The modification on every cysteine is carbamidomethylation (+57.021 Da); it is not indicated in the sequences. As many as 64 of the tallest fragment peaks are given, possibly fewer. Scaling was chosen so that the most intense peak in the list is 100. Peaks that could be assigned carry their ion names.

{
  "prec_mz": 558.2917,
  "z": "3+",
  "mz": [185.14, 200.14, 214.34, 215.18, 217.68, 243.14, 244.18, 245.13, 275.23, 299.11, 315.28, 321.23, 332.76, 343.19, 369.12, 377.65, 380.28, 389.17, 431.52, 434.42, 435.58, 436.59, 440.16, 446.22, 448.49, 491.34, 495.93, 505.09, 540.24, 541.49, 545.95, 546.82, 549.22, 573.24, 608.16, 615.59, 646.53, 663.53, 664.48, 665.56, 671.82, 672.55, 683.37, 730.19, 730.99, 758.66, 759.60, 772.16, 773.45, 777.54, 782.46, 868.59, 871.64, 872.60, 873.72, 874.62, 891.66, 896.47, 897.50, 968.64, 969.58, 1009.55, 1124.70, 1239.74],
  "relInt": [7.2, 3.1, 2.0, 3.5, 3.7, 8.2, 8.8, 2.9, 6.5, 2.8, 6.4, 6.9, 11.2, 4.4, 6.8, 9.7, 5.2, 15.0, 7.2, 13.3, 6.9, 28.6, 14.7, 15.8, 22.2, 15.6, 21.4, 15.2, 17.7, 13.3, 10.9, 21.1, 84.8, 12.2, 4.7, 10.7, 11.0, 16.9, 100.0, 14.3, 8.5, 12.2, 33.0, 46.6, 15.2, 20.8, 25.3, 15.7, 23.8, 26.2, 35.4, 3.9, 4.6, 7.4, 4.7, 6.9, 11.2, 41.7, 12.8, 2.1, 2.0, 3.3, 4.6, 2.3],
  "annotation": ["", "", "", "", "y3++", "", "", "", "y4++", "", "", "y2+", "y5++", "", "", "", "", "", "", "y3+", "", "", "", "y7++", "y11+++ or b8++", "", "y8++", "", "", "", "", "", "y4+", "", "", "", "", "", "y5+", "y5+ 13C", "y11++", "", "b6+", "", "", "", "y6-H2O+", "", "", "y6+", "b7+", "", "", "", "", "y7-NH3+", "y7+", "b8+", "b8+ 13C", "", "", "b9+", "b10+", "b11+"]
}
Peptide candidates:
- SNER(+10.01)GEVNIDDLK(+8.01)R(+10.01), probability 99%
Modifications: a heavy SILAC label on R4, a heavy SILAC label on K13 and a heavy SILAC label on R14
Precursor mass error: -0.1 ppm
Share of listed intensity explained: 53%
Bonds covered: 8 of 13
Source protein: Probable glycine dehydrogenase (decarboxylating) subunit 2 (gcvPB, A6QH79)
Protein positions: 192-205
Organism: Staphylococcus aureus

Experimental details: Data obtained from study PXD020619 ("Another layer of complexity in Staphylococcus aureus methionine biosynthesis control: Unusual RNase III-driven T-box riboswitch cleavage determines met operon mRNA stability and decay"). The sample originates from Staphylococcus aureus subsp. aureus str. Newman. The sample: strain: Newman; material: cells; medium: chemically defined medium without methionine; treatment: methionine addition after methionine deprivation; dose: 10 mM methionine. Protease: trypsin. Low-resolution MS/MS; allow 0.5 m/z on fragment masses.